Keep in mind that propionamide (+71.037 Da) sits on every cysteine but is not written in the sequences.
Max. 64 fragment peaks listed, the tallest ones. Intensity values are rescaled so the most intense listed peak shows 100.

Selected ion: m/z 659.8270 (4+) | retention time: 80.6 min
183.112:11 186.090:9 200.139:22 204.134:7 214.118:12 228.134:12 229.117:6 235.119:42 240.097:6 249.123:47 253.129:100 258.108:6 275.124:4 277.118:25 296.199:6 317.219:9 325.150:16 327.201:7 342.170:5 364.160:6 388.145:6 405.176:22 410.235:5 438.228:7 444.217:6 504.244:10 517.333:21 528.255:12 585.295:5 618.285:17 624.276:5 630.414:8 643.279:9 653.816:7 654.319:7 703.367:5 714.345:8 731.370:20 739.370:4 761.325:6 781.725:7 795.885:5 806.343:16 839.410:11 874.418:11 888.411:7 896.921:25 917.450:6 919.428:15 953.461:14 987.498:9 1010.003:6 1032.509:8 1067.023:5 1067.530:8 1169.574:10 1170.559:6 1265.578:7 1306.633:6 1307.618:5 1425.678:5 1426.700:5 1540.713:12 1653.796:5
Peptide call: FEQVNLLDSNAVHHIIYDFQPH, firm
Matched intensity: 73%
Cleavages seen: 16 of 21
Cleavage: one end was not made by the enzyme
Stretches of unproven order: F1-E2, N10-V12, F19-Q20, P21-H22
Identified fragments: {"int. QV-28": 200.139, "int. VN": 214.118, "int. QV": 228.134, "int. LD": 229.117, "y2-18": 235.119, "int. EQ-18": 240.097, "a2": 249.123, "y2": 253.129, "int. EQ": 258.108, "int. HH": 275.124, "b2": 277.118, "int. VNL": 327.201, "y3-17": 364.160, "b3-17": 388.145, "b3": 405.176, "b4": 504.244, "y4": 528.255, "y9^2": 585.295, "b5": 618.285, "y5": 643.279, "y10^2": 653.816, "y10^2 13C": 654.319, "b6-17": 714.345, "b6": 731.370, "y13^2": 795.885, "y6": 806.343, "y14^2": 839.410, "y15-17^2": 888.411, "y15^2": 896.921, "y7": 919.428, "y16^2": 953.461, "y17^2": 1010.003, "y8": 1032.509, "y18^2": 1067.023, "y18^2 13C": 1067.530, "y9": 1169.574, "y10": 1306.633}

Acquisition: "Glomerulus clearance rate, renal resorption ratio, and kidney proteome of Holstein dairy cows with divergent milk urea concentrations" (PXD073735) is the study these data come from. Organism of origin: Bos taurus. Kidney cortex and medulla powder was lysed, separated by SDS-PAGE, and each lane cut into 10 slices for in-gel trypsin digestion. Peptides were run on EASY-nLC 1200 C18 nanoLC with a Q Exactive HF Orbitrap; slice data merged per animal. The sample: strain: German Holstein; material: kidney cortex and medulla; medium: total mixed ration, 15% crude protein. Proteolytic enzyme: trypsin. Note that the instrument was Q Exactive HF.